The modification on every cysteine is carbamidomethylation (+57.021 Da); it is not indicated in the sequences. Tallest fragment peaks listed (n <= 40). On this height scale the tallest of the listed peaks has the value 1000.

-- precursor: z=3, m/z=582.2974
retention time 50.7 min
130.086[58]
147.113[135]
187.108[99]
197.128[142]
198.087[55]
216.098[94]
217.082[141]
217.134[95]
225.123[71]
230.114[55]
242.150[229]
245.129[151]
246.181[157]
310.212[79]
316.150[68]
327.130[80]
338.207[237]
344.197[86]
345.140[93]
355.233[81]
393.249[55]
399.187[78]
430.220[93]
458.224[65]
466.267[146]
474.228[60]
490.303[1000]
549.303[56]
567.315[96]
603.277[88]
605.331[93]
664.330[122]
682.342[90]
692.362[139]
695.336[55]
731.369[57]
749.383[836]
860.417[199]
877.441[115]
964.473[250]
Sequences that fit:
1. (-17.03)-QLLQTDVSQGSDPFVK: near certain
PTMs: cyclisation to pyroglutamate on the N-terminus | Calculated mass: 1743.8679 Da | Backbone bonds with an ion: 14 of 15 | Organism: Homo sapiens | Residues whose order the peaks leave open: Q1-L2
Fragment assignments:
m/z 490.303: y4
m/z 749.383: y7
m/z 964.473: y9
m/z 338.207: b3
m/z 242.150: internal LQ
m/z 860.417: y8-NH3
m/z 246.181: y2
m/z 245.129: internal PF
m/z 466.267: b4
m/z 197.128: y3 2+
m/z 217.082: internal TD
m/z 692.362: y6
m/z 147.113: y1
m/z 664.330: b6-H2O
m/z 877.441: y8
m/z 187.108: internal VS
m/z 567.315: b5
m/z 217.134: internal PF-CO
m/z 216.098: internal SQ
m/z 430.220: y8-H2O 2+
m/z 605.331: y5
m/z 345.140: internal QTD
m/z 682.342: b6
m/z 344.197: internal PFV
m/z 355.233: internal LLQ
m/z 327.130: internal QTD-H2O
m/z 310.212: a3
m/z 225.123: b2
m/z 316.150: internal TDV
m/z 458.224: internal LQTD
m/z 474.228: y9-NH3 2+
m/z 130.086: y1-NH3
m/z 731.369: y7-H2O
m/z 549.303: b5-H2O
m/z 393.249: y3
m/z 230.114: internal QT
m/z 198.087: internal SQ-H2O
m/z 695.336: y13-H2O 2+

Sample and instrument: The sample was obtained from Homo sapiens. The digesting enzyme was trypsin. Fragmentation mode: HCD.